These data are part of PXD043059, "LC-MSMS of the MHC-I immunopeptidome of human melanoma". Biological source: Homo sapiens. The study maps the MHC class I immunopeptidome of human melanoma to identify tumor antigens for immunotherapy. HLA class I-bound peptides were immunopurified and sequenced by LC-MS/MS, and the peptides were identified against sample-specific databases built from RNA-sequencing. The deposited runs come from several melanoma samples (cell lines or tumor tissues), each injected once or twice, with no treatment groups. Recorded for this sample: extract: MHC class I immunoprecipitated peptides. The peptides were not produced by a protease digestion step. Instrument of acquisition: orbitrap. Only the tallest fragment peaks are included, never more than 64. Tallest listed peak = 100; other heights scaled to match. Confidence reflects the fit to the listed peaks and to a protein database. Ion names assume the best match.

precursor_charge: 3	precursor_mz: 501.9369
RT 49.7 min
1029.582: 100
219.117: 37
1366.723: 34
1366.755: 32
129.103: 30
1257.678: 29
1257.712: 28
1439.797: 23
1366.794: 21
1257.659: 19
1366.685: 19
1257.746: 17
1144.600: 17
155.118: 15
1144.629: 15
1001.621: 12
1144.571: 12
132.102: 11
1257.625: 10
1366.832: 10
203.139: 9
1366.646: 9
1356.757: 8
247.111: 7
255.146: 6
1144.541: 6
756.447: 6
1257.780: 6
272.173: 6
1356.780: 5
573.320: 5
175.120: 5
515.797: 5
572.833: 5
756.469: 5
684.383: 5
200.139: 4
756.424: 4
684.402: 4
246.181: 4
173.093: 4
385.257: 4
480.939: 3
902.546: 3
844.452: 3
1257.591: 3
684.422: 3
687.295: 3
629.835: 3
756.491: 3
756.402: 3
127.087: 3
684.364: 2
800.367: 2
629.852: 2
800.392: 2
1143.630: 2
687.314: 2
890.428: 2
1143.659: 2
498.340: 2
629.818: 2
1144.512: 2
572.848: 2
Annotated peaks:
ion	m/z
y9	1029.582
a2	219.117
y11	1257.678
y10	1144.600
y12	1356.757
b2	247.111
y2-NH3	255.146
y2	272.173
y1	175.120
y3	385.257
y4	498.340
Proposed peptides:
* M(+15.99)VIDSRNSSILPR	99%
Modified residues: oxidation on M1
Formula: C62H110N20O21S
Precursor mass error: +0.9 ppm
Cleavages seen: 8 of 12
Protein: Sorting and assembly machinery component 50 homolog (SAMM50, Q9Y512)
Location: 262-274
Taxon: Homo sapiens
Observed mass: 1502.789 Da
Stretches of unproven order: S5-S9